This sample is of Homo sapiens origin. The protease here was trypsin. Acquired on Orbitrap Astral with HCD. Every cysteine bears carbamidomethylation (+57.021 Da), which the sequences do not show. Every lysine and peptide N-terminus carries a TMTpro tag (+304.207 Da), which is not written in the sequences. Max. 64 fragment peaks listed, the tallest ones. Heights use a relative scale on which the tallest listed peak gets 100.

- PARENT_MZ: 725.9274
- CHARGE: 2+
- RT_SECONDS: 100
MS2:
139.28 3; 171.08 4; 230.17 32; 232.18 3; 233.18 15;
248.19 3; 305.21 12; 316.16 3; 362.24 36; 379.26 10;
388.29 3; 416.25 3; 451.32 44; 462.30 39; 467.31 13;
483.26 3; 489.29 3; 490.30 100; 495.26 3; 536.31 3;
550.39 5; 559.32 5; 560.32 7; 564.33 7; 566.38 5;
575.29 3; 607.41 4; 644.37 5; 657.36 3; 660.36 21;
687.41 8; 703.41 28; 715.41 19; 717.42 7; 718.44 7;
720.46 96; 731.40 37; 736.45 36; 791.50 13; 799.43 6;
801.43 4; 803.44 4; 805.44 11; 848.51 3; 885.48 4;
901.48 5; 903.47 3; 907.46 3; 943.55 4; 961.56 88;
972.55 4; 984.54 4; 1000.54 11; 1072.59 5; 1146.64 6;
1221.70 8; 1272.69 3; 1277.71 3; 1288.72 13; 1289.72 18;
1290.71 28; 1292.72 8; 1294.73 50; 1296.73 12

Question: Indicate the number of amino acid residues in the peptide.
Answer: Its length is 9 residues.

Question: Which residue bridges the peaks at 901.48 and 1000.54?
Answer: The peaks are 99.06 apart, matching valine (V) with residue mass 99.07.

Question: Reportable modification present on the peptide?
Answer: Yes. To report: oxidation on P3 and oxidation on P6.

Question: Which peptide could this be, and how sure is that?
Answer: GQP[Oxidation]GAP[Oxidation]GVK (confidence 90%)

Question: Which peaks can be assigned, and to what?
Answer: int P[Oxidation]G = 171.08 | whole tag = 305.21 | b1 = 362.24 | y6-NH3^2+ = 416.25 | y1 = 451.32 | a2 = 462.30 | b2 = 490.30 | y2 = 550.39 | y3 = 607.41 | b4 = 660.36 | a5 = 703.41 | parent-NH3^2+ = 717.42 | y4 = 720.46 | b5 = 731.40 | y5 = 791.50 | y6 = 848.51 | b7 = 901.48 | y7 = 961.56 | b8 = 1000.54 | y8-NH3 = 1072.59